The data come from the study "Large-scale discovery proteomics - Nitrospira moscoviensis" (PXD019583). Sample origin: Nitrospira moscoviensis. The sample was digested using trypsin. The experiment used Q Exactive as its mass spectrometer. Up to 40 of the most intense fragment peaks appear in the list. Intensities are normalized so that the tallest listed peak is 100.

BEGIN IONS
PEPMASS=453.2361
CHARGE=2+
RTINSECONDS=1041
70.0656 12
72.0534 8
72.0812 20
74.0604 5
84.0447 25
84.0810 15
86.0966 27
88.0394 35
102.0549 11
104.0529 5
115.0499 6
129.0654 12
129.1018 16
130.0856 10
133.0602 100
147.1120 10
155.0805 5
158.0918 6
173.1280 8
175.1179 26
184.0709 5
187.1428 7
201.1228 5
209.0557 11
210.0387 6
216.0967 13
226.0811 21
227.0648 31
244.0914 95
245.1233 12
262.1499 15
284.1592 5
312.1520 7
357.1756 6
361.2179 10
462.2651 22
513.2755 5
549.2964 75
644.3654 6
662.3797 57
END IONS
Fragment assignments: 175.1179 = y(1) | 262.1499 = y(2) | 361.2179 = y(3) | 462.2651 = y(4) | 549.2964 = y(5) | 662.3797 = y(6) | 244.0914 = b(2) | 357.1756 = b(3) | 158.0918 = y(1)-NH3 | 245.1233 = y(2)-NH3 | 644.3654 = y(6)-H2O | 226.0811 = b(2)-H2O | 227.0648 = b(2)-NH3 | 88.0394 = a(1) | 216.0967 = a(2) | 173.1280 = LS-CO internal | 201.1228 = LS internal | 72.0812 = V immonium | 74.0604 = T immonium | 84.0447 = Q-NH3 immonium | 86.0966 = L/I immonium
Interpretation: DQLSTVSR
Estimated probability: 99%
PTMs: none; Elemental formula: C36H64N12O15; Theoretical neutral mass: 904.4614 Da; Error: -4.2 ppm; Share of listed intensity explained: 67%; Bond coverage: 6 of 7; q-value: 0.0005; Observed mass: 904.458 Da; Order not fixed by the main ion series: D1-Q2